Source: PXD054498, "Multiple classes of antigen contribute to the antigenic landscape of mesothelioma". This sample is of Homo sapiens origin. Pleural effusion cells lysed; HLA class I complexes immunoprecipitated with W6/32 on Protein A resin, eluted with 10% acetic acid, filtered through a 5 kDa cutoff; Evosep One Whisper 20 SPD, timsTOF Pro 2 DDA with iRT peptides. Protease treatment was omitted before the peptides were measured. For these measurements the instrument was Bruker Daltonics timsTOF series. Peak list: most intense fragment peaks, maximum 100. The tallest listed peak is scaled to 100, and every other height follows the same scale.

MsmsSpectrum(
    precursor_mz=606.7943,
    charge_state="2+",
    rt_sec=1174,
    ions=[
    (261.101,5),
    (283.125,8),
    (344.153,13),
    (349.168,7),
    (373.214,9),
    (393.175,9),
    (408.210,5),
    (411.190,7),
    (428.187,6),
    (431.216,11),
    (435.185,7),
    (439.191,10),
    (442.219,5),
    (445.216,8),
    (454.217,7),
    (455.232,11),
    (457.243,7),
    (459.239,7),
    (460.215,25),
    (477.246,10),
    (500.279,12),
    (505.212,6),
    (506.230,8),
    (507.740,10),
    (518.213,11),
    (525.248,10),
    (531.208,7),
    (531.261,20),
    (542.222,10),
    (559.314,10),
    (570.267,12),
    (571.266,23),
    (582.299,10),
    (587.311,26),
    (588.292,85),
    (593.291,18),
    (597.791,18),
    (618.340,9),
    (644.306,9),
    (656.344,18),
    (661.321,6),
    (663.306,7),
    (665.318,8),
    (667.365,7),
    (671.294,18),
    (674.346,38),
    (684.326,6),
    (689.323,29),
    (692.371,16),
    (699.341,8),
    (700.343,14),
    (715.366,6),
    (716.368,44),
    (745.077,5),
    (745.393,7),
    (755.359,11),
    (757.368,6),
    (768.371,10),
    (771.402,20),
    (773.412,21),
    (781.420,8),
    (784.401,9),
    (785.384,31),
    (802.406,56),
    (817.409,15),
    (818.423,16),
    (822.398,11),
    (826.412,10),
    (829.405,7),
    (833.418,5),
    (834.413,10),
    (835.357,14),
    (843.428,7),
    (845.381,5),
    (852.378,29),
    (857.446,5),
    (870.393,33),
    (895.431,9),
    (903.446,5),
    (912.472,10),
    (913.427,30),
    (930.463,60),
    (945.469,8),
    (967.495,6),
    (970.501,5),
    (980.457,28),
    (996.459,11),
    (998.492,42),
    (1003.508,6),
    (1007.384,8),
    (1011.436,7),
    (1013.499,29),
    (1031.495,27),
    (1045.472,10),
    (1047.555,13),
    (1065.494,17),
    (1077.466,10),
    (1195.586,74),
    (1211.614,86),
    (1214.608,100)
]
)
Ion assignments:
| m/z | ion |
|---|---|
| 283.13 | y_2 |
| 411.19 | y_3 |
| 870.39 | y_7 |
| 998.49 | y_8 |
| 587.31 | b_5 |
| 674.35 | b_6 |
| 802.41 | b_7 |
| 930.46 | b_8 |
| 1031.50 | b_9 |
| 393.18 | y_3-18 |
| 852.38 | y_7-18 |
| 980.46 | y_8-18 |
| 656.34 | b_6-18 |
| 784.40 | b_7-18 |
| 785.38 | b_7-17 |
| 912.47 | b_8-18 |
| 913.43 | b_8-17 |
| 1013.50 | b_9-18 |
| 507.74 | b_9-17(2+) |
| 559.31 | a_5 |
| 1003.51 | a_9 |
| 597.79 | precursor-18(2+) |
| 344.15 | SQQ internal |
| 460.22 | PFSQ internal |
| 689.32 | PFSQQT internal |
Putative peptide: DVKPFSQQTY [firm]
PTMs: none
Elemental formula: C55H81N13O18
Theoretical neutral mass: 1211.5823 Da
Intensity explained: 36%
Bonds covered: 7 of 9
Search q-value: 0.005
Protein match: Transcriptional enhancer factor TEF-3 (TEAD4, Q15561)
Species: Homo sapiens
Measured neutral mass: 1211.574 Da
Residues whose order the peaks leave open: D1-V2, P4-F5